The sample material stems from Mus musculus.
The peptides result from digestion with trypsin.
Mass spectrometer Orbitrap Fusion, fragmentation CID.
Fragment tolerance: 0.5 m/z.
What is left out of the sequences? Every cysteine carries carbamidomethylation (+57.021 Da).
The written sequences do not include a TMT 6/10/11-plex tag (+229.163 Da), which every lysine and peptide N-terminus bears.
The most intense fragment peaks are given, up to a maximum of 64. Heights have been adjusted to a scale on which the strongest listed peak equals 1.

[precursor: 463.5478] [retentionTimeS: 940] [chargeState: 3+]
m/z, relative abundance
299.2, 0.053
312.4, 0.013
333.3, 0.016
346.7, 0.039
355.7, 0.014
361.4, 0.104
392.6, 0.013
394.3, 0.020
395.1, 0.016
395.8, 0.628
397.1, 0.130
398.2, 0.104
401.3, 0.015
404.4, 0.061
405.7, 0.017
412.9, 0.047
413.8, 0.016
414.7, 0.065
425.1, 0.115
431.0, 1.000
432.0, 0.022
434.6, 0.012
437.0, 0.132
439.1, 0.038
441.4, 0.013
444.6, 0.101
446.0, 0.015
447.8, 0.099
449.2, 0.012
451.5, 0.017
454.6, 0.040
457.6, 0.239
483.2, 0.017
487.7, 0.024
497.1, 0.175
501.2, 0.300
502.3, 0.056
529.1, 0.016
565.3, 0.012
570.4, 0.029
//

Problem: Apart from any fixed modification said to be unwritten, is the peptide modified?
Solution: Yes; phosphorylation on S1 and phosphorylation on S5.

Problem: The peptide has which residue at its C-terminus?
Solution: It is arginine (R).

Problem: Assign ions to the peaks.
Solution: 501.2 (y5); 412.9 (y7 2+ +RS(+79.97)); 497.1 (y9 2+ +PA); 397.1 (b1 +S(+79.97)); 361.4 (b4 2+ +PAR); 395.8 (b5-H3PO4 2+); 444.6 (b5 2+ or b6-H3PO4 2+); 431.0 (precursor-H3PO4 3+); 457.6 (precursor-H2O 3+); 502.3 (y5 isotope)

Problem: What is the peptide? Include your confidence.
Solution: S(+79.97)PARS(+79.97)PATGR (prob. 0.98)

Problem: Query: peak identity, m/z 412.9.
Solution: Ion y7 2+ is the peak at m/z 412.9: the last 7 residues (RSPATGR), charge 2+.